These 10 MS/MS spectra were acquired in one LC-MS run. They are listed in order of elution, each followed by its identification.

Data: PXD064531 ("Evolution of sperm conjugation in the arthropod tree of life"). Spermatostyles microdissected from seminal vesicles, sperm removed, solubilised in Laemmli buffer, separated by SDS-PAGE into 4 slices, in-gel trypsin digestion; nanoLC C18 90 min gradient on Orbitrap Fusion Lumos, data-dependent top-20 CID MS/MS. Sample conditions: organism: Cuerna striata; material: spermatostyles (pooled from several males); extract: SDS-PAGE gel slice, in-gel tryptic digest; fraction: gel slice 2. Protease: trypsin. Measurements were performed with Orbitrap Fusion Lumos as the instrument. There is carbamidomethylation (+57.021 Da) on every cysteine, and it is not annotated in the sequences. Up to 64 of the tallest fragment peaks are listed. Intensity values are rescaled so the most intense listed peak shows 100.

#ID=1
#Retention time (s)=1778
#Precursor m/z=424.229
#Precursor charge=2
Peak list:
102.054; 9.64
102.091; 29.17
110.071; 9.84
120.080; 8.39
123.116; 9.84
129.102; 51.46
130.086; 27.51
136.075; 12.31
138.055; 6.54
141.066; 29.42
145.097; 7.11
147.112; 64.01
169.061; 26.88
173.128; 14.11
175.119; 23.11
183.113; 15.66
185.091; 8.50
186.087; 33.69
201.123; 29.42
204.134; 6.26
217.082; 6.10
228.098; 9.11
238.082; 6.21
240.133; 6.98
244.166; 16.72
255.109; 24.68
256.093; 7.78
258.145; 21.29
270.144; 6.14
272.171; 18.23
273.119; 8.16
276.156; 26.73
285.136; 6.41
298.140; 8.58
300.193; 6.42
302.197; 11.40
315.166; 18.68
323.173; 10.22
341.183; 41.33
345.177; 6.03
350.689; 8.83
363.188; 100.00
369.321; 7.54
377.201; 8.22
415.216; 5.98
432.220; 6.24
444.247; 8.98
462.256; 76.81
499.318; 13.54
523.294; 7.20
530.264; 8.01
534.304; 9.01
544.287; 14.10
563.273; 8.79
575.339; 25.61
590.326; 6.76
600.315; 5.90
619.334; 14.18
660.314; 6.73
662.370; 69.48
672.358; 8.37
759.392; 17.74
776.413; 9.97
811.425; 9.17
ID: ANSLVSEK
Probability correct: 0.99
Alternatives: none
Mods: none
Backbone bonds with an ion: 7 of 7
Peaks accounted for:
imm(E) 102.05
y1-18 129.10
y1-17 130.09
y1 147.11
b2-17 169.06
int(SL-28) 173.13
int(SL-18) 183.11
b2 186.09
int(SL) 201.12
int(SE) 217.08
b3-18 255.11
b3-17 256.09
y2-18 258.15
b3 273.12
y2 276.16
int(SLV) 300.19
int(NSL) 315.17
y6-17^2 323.17
y3-18 345.18
y3 363.19
y4-18 444.25
y4 462.26
y5 575.34
y6 662.37
y7-17 759.39
y7 776.41

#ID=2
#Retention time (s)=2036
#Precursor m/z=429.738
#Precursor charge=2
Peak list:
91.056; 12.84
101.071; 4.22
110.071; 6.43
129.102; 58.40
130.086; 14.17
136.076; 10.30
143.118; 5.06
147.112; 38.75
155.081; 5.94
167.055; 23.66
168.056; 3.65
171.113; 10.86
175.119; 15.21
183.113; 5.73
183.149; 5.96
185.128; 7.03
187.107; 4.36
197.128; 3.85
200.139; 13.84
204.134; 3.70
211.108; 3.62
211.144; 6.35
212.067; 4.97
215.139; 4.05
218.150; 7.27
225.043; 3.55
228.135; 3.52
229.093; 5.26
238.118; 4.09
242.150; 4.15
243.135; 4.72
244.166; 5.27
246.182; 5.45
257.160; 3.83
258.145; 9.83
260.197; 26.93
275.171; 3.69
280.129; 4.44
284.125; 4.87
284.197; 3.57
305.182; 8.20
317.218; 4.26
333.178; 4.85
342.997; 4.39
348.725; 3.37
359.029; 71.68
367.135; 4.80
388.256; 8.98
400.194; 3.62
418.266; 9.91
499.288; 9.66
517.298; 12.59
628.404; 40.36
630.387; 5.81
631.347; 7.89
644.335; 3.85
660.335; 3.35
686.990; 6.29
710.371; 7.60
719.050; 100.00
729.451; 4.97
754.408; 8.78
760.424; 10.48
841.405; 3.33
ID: NNIELQK
Probability correct: 0.90
Alternatives: NNIEIQK (prob. 0.05)
The I/L forms fit the peaks equally well.
Mods: none
Backbone bonds with an ion: 5 of 6
Peaks accounted for, assuming the first:
imm(Q) 101.07
y1-18 129.10
y1-17 130.09
y1 147.11
b2-17 212.07
b2 229.09
y2-18 257.16
y2-17 258.15
y2 275.17
y3 388.26
y4-18 499.29
y4 517.30
y5 630.39

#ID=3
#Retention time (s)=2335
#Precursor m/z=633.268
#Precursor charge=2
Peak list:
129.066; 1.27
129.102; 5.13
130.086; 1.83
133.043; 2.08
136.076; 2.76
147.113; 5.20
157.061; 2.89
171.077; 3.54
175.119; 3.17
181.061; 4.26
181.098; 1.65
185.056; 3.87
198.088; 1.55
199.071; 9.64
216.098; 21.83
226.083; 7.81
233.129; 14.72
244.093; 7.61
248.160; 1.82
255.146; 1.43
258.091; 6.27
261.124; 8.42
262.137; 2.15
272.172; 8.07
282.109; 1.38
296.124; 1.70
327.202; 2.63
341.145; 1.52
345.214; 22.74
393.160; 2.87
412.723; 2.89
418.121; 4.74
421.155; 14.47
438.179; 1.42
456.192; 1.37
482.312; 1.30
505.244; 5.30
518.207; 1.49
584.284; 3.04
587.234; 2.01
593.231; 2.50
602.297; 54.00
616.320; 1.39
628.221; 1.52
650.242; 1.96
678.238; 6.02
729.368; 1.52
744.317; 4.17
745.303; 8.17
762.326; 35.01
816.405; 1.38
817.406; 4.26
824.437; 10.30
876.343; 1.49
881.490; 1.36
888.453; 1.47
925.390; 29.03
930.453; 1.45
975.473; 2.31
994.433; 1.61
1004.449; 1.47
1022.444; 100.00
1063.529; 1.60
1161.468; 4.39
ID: NEPYCPCPTK
Probability correct: 0.99
Alternatives: none
Mods: only the fixed ones
Backbone bonds with an ion: 8 of 9
Peaks accounted for:
y1-18 129.10
y1-17 130.09
imm(C(cam)) 133.04
imm(Y) 136.08
y1 147.11
a2 216.10
b2-18 226.08
int(PY-28) 233.13
b2 244.09
y2 248.16
int(CP) 258.09
int(PY) 261.12
y3-18 327.20
b3 341.15
y3 345.21
int(CPC) 418.12
int(PYC) 421.16
int(PCPT) 456.19
y4 505.24
int(PYCP) 518.21
y5-18 584.28
y5 602.30
int(PYCPC) 678.24
y6-18 744.32
y6-17 745.30
y6 762.33
y7 925.39
y8 1022.44

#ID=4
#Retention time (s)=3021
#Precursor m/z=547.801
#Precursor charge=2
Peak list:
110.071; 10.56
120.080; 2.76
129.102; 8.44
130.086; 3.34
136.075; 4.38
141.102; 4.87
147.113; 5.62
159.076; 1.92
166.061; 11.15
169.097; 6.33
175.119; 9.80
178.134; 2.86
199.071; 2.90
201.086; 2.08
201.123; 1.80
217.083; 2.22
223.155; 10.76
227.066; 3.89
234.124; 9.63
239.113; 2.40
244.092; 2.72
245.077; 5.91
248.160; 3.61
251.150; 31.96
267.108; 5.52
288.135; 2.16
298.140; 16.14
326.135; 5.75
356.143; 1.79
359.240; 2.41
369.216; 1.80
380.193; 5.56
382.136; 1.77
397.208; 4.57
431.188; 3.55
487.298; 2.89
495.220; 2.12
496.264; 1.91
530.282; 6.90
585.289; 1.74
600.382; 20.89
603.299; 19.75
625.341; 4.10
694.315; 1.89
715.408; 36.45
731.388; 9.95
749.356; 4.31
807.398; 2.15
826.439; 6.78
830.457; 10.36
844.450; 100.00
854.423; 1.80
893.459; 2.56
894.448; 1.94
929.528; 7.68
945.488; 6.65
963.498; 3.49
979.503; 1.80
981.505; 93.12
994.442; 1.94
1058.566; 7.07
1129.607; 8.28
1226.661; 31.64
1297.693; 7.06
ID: LHEDLQALR
Probability correct: 0.99
Alternatives: none
Mods: none
Backbone bonds with an ion: 8 of 8
Peaks accounted for:
imm(H) 110.07
y1 175.12
a2 223.16
int(HE-28) 239.11
b2 251.15
int(HE) 267.11
y3 359.24
b3 380.19
int(HED) 382.14
y4 487.30
b4 495.22
y5 600.38
y6 715.41
b7 807.40
y7-18 826.44
y7 844.45
y8-18 963.50
y8 981.51
Apparently also in the isolation window: EDVAPAEVVKPEETK [z=3] - y1 147.11, b2 245.08, y2 248.16, y5 603.30, y6 731.39, y7 830.46, y8 929.53, y9 1058.57, y10 1129.61, y11 1226.66, y12 1297.69

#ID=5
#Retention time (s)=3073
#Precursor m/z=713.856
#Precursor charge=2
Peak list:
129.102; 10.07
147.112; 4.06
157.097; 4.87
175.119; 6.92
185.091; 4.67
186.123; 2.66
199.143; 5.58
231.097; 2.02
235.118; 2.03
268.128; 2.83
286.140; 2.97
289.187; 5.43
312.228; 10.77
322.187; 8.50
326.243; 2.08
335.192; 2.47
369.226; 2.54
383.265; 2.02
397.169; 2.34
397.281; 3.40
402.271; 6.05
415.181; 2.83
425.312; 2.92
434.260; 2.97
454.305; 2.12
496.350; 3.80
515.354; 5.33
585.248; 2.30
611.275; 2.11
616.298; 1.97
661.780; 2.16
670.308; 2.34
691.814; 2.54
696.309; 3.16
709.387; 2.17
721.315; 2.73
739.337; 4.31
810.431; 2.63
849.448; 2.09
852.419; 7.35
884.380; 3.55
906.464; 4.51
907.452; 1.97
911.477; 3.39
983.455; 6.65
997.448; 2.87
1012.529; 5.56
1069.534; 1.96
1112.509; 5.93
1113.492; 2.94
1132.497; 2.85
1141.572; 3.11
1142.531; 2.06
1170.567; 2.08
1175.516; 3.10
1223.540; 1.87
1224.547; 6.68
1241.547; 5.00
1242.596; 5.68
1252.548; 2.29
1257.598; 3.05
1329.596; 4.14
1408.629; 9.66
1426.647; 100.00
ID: SPTETTTFQVTSK
Probability correct: 0.90
Alternatives: none
Mods: none
Backbone bonds with an ion: 9 of 12
Peaks accounted for:
y1-18 129.10
y1 147.11
a2 157.10
b2 185.09
b3-18 268.13
b3 286.14
y3 335.19
b4-18 397.17
b4 415.18
y4 434.26
y6 709.39
y7 810.43
y8 911.48
y9 1012.53
y10 1141.57

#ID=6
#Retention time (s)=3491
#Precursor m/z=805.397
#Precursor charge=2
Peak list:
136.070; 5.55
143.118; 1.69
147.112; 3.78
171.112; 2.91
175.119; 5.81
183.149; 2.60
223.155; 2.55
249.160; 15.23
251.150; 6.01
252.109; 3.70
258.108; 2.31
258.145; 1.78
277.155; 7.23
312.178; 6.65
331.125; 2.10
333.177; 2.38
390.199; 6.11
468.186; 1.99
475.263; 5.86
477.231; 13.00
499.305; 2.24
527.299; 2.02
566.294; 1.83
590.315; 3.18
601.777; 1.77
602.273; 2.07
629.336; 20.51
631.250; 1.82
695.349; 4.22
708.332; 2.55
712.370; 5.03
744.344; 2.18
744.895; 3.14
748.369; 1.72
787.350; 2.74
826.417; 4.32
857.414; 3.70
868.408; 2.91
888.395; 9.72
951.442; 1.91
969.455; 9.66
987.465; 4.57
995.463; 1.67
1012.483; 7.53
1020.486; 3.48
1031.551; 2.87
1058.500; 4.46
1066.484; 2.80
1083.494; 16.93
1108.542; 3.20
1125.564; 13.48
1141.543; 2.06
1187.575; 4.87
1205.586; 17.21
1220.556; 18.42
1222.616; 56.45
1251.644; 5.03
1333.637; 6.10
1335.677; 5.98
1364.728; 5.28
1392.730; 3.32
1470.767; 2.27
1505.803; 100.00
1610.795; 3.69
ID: YILHNTDYISGGEK
Probability correct: 0.99
Alternatives: none
Mods: none
Backbone bonds with an ion: 11 of 13
Peaks accounted for:
y1 147.11
a2 249.16
y2-18 258.15
b2 277.16
int(NTD) 331.13
y3 333.18
y4 390.20
int(HNTD) 468.19
y5 477.23
a4 499.31
b4 527.30
y6 590.32
y11-18^2 601.78
y11-17^2 602.27
b7 857.41
y8 868.41
y9-18 951.44
y9 969.46
b8 1020.49
y10 1083.49
y11 1220.56
y12 1333.64

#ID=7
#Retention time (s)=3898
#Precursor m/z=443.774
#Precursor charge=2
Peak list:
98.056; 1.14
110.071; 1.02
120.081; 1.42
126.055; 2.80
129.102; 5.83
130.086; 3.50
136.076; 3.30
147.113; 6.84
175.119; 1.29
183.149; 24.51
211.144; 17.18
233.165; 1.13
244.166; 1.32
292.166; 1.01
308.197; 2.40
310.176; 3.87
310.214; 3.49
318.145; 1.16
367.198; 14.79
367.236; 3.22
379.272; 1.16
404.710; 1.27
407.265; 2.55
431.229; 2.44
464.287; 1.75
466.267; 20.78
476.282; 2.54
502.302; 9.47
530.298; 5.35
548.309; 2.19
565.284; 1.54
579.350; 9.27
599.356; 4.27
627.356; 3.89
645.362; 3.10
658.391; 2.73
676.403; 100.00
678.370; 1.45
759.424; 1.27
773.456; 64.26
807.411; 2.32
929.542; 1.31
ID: LPPLVGYK
Probability correct: 0.99
Alternatives: none
Mods: none
Backbone bonds with an ion: 7 of 7
Peaks accounted for:
y1-18 129.10
y1-17 130.09
imm(Y) 136.08
y1 147.11
a2 183.15
b2 211.14
y2-18 292.17
b3 308.20
y2 310.18
int(PLV) 310.21
y3 367.20
int(PLVG) 367.24
int(PPLV) 407.27
int(PPLVG) 464.29
y4 466.27
int(PLVGY) 530.30
y5 579.35
y6 676.40
y7 773.46

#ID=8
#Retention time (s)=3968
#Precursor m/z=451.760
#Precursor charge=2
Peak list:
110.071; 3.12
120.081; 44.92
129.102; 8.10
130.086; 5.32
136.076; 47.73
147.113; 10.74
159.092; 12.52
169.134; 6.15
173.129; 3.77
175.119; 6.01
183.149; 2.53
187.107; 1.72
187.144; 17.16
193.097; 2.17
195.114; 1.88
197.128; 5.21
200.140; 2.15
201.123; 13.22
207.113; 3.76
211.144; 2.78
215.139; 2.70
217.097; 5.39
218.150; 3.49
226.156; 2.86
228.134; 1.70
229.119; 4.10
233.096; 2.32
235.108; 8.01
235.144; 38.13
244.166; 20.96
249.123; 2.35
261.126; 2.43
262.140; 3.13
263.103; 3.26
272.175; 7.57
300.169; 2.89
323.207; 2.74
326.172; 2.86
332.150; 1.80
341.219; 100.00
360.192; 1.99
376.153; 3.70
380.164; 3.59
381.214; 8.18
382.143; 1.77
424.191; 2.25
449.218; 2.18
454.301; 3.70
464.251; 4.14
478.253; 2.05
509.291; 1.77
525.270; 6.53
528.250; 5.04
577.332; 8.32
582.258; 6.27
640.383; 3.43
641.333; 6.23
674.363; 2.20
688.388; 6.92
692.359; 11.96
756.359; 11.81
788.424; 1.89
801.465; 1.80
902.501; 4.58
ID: YVWIPPK
Probability correct: 0.99
Alternatives: none
Mods: none
Backbone bonds with an ion: 5 of 6
Peaks accounted for:
y1-18 129.10
y1-17 130.09
imm(Y) 136.08
y1 147.11
imm(W) 159.09
int(IP-28) 183.15
int(PP) 195.11
int(IP) 211.14
y2-18 226.16
a2 235.14
y2 244.17
int(WI-28) 272.18
int(WI) 300.17
y3-18 323.21
y3 341.22
b3 449.22
y4 454.30
y5 640.38

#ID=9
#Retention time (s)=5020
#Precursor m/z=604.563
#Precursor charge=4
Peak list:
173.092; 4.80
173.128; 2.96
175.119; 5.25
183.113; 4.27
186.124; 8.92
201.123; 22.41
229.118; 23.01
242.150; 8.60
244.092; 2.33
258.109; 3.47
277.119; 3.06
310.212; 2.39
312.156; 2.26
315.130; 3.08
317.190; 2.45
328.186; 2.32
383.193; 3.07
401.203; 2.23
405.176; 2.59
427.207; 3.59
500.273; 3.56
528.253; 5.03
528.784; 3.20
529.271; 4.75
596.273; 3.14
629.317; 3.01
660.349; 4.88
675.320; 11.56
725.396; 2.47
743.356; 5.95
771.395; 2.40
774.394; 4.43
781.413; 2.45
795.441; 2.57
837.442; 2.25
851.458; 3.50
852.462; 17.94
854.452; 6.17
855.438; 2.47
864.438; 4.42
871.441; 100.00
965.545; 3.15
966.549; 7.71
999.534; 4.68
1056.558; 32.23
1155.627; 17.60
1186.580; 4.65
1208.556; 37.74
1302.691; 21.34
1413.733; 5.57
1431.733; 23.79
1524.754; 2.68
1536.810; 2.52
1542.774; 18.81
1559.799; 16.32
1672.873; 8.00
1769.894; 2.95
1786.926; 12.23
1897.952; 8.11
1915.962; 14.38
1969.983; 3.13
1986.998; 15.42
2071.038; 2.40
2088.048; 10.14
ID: VEVTAENLQEFVGKPVFTHDR
Probability correct: 0.99
Alternatives: none
Mods: none
Backbone bonds with an ion: 18 of 20
Peaks accounted for:
int(TA) 173.09
y1 175.12
int(GK) 186.12
a2 201.12
b2 229.12
int(LQ) 242.15
int(EN) 244.09
int(QE) 258.11
int(EF) 277.12
int(AEN) 315.13
b3 328.19
int(EVTA) 401.20
int(QEF) 405.18
y3 427.21
b5 500.27
y4 528.25
y9^2 528.78
b6 629.32
y5 675.32
b7 743.36
y13-18^2 771.40
y6 774.39
y7 871.44
y8 999.53
y9 1056.56
y10 1155.63
y11 1302.69
y12-18 1413.73
y12 1431.73
y13-17 1542.77
y13 1559.80
y14 1672.87
y15-17 1769.89
y15 1786.93
y16-18 1897.95
y16 1915.96
y17-17 1969.98
y17 1987.00
y18-17 2071.04
y18 2088.05

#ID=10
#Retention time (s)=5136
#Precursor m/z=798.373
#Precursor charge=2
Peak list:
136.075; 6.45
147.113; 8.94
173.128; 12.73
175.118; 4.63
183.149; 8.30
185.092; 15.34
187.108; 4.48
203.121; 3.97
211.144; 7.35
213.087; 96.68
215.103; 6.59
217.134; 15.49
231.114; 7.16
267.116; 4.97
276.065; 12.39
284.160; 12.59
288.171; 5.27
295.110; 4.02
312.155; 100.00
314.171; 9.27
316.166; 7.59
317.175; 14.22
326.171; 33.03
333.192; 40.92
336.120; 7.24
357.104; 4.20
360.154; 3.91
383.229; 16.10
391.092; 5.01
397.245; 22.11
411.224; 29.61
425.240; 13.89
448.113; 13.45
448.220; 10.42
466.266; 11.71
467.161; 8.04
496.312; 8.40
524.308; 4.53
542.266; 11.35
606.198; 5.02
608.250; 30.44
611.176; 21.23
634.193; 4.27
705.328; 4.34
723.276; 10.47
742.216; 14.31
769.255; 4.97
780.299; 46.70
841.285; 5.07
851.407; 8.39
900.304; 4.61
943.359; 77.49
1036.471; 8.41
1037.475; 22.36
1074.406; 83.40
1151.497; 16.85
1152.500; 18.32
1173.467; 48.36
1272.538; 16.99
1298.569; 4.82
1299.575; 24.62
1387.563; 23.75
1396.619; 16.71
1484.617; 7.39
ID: TVPFDGEYFTYTR
Probability correct: 0.90
Alternatives: none
Mods: none
Backbone bonds with an ion: 4 of 12
Peaks accounted for:
imm(Y) 136.08
a2 173.13
y1 175.12
b5-18 542.27
y8 1036.47
y9 1151.50
y9 isotope 1152.50
y10 1298.57
Apparently also in the isolation window: IPDVVMYGDCDWK [z=2] - y1 147.11, b2 211.14, b3 326.17, y2 333.19, b4 425.24, y3 448.22, b5 524.31, y4 608.25, y5 723.28, y6 780.30, y7 943.36, y8 1074.41, y9 1173.47, y10 1272.54, y11 1387.56, y12 1484.62